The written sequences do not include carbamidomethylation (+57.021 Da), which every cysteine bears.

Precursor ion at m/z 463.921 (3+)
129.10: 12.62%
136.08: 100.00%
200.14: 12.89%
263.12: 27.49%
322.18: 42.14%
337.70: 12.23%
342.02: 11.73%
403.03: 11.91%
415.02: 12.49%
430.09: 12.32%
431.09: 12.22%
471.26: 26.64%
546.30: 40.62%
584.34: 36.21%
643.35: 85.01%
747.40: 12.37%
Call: NLKDIYPGSNLR
Confidence in the match: fairly confident, 90%
Modified residues: none; Calculated mass: 1388.7412 Da; Cleavages seen: 4 of 11; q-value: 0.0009; Neutral mass: 1388.741 Da; Order not fixed by the main ion series: N1-D4, G8-R12
Ion assignments:
| m/z | ion |
|---|---|
| 546.30 | y5 |
| 643.35 | y6 |
| 322.18 | y6^2 |
| 471.26 | b4 |
| 584.34 | b5 |
| 747.40 | b6 |
| 200.14 | a2 |
| 136.08 | immonium Y |

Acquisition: Experimental condition: material: biological traces on historical clothing; extract: SDS-PAGE single band, trypsin digest. Proteins were subjected to digestion with trypsin. Data acquired on Orbitrap Astral.